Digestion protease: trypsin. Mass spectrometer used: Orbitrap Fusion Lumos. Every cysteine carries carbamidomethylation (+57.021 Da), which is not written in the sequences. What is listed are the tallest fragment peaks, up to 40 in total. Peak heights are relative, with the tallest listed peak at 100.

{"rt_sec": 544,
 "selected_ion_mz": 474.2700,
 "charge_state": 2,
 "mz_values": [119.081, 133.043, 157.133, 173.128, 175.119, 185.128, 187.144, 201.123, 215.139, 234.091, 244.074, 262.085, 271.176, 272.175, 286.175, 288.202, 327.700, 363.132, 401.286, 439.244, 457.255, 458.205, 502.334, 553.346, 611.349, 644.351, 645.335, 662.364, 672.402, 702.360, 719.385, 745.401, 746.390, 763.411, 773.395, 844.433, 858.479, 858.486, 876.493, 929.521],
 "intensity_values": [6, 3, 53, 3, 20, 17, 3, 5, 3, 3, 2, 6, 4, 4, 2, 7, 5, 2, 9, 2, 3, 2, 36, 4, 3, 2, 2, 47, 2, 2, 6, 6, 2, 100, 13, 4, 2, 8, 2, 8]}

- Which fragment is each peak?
  175.119 is y1, 288.202 is y2, 401.286 is y3, 502.334 is y4, 662.364 is y5, 763.411 is y6, 876.493 is y7, 185.128 is b2, 286.175 is b3, 271.176 is y2-NH3, 644.351 is y5-H2O, 645.335 is y5-NH3, 745.401 is y6-H2O, 746.390 is y6-NH3, 858.486 is y7-H2O, 157.133 is a2, 187.144 is internal LT-CO, 215.139 is internal LT, 234.091 is internal TC-CO, 244.074 is internal TC-H2O, 262.085 is internal TC, 363.132 is internal TCT, 133.043 is immonium C(cam)

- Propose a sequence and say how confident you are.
  1. ALTCTLLR	0.99

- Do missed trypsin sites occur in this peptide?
  No, none.

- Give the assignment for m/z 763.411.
  mz=763.411; ion=y6; description=the last 6 residues (TCTLLR), charge 1+

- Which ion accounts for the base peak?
  The peak at m/z 763.411 is assigned to y6, which represents the last 6 residues (TCTLLR), charge 1+.

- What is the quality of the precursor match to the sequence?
  The mass error is -1.6 ppm, as the calculated m/z is 474.2708.